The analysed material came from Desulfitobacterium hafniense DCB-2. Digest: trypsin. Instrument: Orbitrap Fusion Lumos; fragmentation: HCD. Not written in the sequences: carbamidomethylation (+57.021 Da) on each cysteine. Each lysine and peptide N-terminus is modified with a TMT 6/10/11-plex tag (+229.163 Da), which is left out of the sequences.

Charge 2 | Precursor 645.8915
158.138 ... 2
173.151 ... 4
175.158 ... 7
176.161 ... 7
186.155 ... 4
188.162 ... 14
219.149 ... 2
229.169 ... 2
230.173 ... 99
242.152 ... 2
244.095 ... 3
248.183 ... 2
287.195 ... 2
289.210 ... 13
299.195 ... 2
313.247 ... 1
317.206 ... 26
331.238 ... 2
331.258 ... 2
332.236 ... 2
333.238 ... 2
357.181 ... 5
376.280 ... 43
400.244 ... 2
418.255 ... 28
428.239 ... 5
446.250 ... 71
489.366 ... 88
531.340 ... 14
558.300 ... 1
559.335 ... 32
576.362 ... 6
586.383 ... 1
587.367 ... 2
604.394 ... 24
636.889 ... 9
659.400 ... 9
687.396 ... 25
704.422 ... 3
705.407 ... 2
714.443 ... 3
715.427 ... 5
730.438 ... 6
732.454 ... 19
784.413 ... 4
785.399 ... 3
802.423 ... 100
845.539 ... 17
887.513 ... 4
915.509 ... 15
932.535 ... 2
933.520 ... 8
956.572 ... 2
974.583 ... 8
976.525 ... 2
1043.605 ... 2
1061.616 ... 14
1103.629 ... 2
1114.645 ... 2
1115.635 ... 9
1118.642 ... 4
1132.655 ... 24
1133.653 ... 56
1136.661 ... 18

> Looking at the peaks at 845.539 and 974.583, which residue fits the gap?
The separation is 129.044, consistent with glutamate (E) at residue mass 129.043.

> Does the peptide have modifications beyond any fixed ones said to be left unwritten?
Negative.

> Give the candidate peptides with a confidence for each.
1. SELQDLK, 0.99

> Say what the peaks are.
y1 (376.280), y2 (489.366), y3 (604.394), y4 (732.454), y5 (845.539), y6 (974.583), b1 (317.206), b2 (446.250), b3 (559.335), b4 (687.396), b5 (802.423), b6 (915.509), y3-18 (586.383), y3-17 (587.367), y4-18 (714.443), y4-17 (715.427), y6-18 (956.572), b2-18 (428.239), b5-18 (784.413), b5-17 (785.399), a1 (289.210), a2 (418.255), a3 (531.340), a4 (659.400), a6 (887.513), precursor-18(2+) (636.889), internal-LQ (242.152), internal-QD (244.095), internal-LQD (357.181), whole tag (230.173)

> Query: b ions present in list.
b1, b2, b3, b4, b5 and b6.